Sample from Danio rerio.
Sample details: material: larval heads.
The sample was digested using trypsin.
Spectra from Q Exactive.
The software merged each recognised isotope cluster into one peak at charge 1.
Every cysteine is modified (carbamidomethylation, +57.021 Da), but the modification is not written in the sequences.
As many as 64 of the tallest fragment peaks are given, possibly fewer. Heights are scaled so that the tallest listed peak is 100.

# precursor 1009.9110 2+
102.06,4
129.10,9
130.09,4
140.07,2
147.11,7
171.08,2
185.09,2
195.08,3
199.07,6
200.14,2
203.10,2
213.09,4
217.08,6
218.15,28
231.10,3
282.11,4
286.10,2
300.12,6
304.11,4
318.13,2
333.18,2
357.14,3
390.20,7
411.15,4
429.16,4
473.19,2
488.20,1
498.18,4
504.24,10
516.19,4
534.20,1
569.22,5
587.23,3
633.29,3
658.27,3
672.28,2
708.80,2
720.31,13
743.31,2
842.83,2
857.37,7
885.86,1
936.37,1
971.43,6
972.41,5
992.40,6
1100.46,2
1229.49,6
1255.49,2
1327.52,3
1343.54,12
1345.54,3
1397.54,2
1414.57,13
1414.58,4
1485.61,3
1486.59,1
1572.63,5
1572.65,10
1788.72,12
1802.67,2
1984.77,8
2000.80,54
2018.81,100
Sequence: ETSESAANEENHSENGDAK, very high, 99%
Modified residues: none
Molecular formula: C77H119N25O39
Calculated mass: 2017.8097 Da
Error: -1.1 ppm
Bond coverage: 17 of 18
Source protein: High mobility group nucleosome-binding domain 6 (hmgn6, E7FFT5)
Species: Danio rerio
Observed mass: 2017.807 Da
Stretches of unproven order: E1-T2
Labelled peaks:
- 102.06: a1
- 129.10: y1-H2O
- 130.09: y1-NH3
- 147.11: y1
- 199.07: internal-SE-H2O
- 200.14: y2-H2O
- 203.10: a2
- 213.09: b2-H2O
- 217.08: internal-SE
- 218.15: y2
- 231.10: b2
- 286.10: internal-SES-H2O
- 300.12: b3-H2O
- 304.11: internal-SES
- 318.13: b3
- 333.18: y3
- 390.20: y4
- 429.16: b4-H2O
- 504.24: y5
- 516.19: b5-H2O
- 534.20: b5
- 587.23: b6-H2O
- 633.29: y6
- 658.27: b7-H2O
- 672.28: y12(2+)
- 720.31: y7
- 743.31: y14(2+)
- 842.83: y16-NH3(2+)
- 857.37: y8
- 885.86: y17-H2O(2+)
- 936.37: y18-H2O(2+)
- 971.43: y9
- 1100.46: y10
- 1229.49: y11
- 1343.54: y12
- 1397.54: y13-NH3
- 1414.58: y13
- 1485.61: y14
- 1572.65: y15
- 1788.72: y17
- 2018.81: prec